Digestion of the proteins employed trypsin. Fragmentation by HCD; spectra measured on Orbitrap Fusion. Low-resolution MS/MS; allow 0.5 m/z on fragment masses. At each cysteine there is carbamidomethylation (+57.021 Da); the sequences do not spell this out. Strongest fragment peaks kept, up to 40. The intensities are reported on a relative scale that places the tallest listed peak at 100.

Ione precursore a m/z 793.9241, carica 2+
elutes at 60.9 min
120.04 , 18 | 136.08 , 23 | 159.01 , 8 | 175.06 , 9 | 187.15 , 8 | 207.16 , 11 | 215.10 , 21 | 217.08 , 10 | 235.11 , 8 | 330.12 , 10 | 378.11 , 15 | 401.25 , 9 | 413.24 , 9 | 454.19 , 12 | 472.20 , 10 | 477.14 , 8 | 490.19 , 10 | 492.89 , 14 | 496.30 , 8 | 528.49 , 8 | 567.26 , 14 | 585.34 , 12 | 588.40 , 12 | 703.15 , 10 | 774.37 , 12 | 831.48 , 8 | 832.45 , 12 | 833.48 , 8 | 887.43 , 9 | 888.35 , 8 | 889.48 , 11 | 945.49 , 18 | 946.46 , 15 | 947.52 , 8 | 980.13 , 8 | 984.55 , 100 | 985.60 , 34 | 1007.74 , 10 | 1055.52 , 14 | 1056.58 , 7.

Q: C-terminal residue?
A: Arginine (R).

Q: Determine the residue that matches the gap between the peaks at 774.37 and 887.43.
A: Between the peaks lies a gap of 113.06, matching leucine or isoleucine (L/I), for which the residue mass is 113.08.

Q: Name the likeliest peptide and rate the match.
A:
1. TDITTAPIADQITAR [very high]

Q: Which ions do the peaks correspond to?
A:
y1	175.06
b2	217.08
b3	330.12
b4-18	413.24
y9(2+)	492.89
y10(2+)	528.49
b6-18	585.34
y5	588.40
y7	774.37
y8	887.43
y9	984.55
y9+i	985.60
y10	1055.52
y10+i	1056.58

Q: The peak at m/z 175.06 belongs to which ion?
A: The ion at m/z 175.06 is y1, corresponding to the last residue (R), charge 1+.

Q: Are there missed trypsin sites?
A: There are none.

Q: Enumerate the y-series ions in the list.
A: y1, y5, y7, y8, y9 and y10.